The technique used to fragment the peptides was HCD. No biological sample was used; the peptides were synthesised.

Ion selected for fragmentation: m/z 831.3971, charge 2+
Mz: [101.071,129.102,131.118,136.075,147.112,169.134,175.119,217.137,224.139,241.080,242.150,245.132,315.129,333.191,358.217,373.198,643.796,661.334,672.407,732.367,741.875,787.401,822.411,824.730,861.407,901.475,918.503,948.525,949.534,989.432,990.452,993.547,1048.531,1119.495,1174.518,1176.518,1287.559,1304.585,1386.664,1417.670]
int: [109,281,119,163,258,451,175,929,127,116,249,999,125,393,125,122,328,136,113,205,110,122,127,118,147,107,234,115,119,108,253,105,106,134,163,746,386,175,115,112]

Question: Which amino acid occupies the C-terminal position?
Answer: Lysine, written K.

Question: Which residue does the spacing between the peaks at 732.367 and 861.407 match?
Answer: For a gap of 129.040, the match is glutamate (E), with residue mass 129.043.

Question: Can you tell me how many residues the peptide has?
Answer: Length: 14 residues.

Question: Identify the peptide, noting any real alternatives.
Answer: LMIQGEEEANDVWK (prob. 99%)

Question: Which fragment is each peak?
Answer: 147.112 = y1 +K; 333.191 = y2 +W; 661.334 = y5 +NDV; 732.367 = y6 +A; 861.407 = y7 +E; 990.452 = y8 +E; 1119.495 = y9 +E; 1176.518 = y10 +G; 1304.585 = y11 +Q; 1417.670 = y12 +I; 245.132 = b2 +LM; 358.217 = b3 +I; 129.102 = y1-H2O; 1287.559 = y11-NH3; 643.796 = y11-H2O++; 217.137 = a2; 242.150 = int IQ; 315.129 = int QGE; 101.071 = Q immonium